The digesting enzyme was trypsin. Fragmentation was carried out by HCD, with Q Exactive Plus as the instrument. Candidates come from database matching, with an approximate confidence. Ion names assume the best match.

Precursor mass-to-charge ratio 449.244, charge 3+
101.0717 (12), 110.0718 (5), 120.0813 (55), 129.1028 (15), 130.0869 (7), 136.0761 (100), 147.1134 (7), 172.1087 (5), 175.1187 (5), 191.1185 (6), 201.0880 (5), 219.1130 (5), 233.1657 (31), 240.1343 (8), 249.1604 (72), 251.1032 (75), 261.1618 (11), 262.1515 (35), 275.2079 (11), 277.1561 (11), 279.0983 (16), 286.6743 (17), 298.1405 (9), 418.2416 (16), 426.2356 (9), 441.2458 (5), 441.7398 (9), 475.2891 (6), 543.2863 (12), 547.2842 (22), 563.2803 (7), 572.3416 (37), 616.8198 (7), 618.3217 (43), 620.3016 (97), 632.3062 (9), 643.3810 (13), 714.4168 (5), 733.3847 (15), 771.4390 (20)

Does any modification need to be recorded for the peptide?
No reportable modification.

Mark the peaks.
* 147.1134 = y1 +K
* 275.2079 = y2 +K
* 475.2891 = y4 +AE
* 572.3416 = y5 +P
* 286.6743 = y5(2+)
* 643.3810 = y6 +A
* 714.4168 = y7 +A
* 771.4390 = y8 +G
* 543.2863 = y11(2+) +ADQ
* 616.8198 = y12(2+) +F
* 261.1618 = b2 +LF
* 632.3062 = b6
* 129.1028 = y1-H2O
* 130.0869 = y1-NH3
* 441.2458 = y9-H2O(2+)
* 441.7398 = y9-NH3(2+)
* 233.1657 = a2
* 240.1343 = internal-AAP
* 298.1405 = internal-PAE
* 426.2356 = internal-PAEK
* 101.0717 = immonium Q
* 120.0813 = immonium F

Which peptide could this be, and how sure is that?
LFADQGAAPAEKK
Confidence: very strong, 99%

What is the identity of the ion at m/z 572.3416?
Peak at m/z 572.3416, assigned y5: the last 5 residues (PAEKK), charge 1+.